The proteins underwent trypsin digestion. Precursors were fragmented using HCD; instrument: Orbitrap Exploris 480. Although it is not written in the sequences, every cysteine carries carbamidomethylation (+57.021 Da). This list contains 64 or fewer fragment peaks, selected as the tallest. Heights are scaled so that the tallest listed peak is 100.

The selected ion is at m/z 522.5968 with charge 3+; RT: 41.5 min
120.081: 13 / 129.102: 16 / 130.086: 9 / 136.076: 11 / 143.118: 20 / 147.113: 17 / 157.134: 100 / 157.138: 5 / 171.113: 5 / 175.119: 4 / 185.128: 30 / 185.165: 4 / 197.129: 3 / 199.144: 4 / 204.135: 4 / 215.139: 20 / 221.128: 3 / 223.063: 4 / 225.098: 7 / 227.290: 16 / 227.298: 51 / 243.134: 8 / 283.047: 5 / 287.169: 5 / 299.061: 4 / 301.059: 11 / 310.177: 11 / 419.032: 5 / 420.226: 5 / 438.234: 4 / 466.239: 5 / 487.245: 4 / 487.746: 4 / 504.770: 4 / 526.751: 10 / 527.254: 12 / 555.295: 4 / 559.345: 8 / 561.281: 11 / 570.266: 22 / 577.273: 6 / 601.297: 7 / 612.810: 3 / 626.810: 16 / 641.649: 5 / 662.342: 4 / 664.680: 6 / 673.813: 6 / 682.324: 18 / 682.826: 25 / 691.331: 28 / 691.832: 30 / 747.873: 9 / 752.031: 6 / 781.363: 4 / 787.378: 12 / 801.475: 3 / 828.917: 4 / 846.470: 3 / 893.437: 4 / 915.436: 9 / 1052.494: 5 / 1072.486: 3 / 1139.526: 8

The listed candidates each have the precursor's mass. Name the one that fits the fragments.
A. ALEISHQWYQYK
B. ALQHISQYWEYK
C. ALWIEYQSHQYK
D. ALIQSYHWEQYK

Choice A (ALEISHQWYQYK). Looking at matched b and y ions, we get 14 for A, 5 for B, 6 for C and 7 for D.

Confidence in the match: 99%
Ions assigned:
mz,ion
147.113,y1+
310.177,y2+
438.234,y3+
601.297,y4+
787.378,y5+
915.436,y6+
1052.494,y7+
526.751,y7++
1139.526,y8+
570.266,y8++
626.810,y9++
691.331,y10++
747.873,y11++
185.128,b2+
129.102,y1-H2O+
130.086,y1-NH3+
420.226,y3-H2O+
682.324,y10-H2O++
157.134,a2+
215.139,internal-LE-CO
225.098,internal-SH
243.134,internal-LE
466.239,internal-ISHQ
136.076,imm. Y
527.254,y7++ isotope
682.826,y10-H2O++ isotope
691.832,y10++ isotope